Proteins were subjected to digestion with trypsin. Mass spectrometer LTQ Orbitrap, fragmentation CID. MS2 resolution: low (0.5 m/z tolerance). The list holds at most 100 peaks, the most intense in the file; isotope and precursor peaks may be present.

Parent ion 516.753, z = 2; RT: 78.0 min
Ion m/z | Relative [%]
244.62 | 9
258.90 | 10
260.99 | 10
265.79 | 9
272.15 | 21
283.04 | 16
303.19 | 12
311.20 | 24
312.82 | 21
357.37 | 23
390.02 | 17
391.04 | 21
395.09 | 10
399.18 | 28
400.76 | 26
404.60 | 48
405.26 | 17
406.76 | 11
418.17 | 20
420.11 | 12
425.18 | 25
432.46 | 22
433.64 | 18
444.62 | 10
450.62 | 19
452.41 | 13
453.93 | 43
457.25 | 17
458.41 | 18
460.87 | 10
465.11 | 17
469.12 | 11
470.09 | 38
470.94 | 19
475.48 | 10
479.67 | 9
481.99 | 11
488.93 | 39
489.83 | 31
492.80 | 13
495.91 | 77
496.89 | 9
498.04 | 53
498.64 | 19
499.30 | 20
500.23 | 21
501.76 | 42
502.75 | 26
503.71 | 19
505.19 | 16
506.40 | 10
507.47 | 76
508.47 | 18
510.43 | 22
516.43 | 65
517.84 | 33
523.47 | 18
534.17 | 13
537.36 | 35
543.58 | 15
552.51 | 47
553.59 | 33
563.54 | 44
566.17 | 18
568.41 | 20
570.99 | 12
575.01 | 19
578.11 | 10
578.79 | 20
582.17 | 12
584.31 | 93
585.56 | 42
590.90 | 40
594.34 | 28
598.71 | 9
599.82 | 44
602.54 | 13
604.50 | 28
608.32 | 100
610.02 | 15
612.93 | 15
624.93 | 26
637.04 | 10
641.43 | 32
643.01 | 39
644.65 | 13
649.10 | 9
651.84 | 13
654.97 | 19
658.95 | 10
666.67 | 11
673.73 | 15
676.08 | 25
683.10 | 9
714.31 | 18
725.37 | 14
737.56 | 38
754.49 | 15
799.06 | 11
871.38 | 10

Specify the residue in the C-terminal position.
Lysine (K)

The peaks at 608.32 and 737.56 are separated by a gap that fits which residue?
Taking the difference yields 129.24, in agreement with glutamate (E), residue mass 129.04.

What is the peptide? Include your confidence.
1. [-17.0265]-QLAEAFENK	99%

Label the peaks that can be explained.
- y4, 537.36
- y5, 608.32
- y6, 737.56
- b4, 425.18
- precursor-H2O^2, 507.47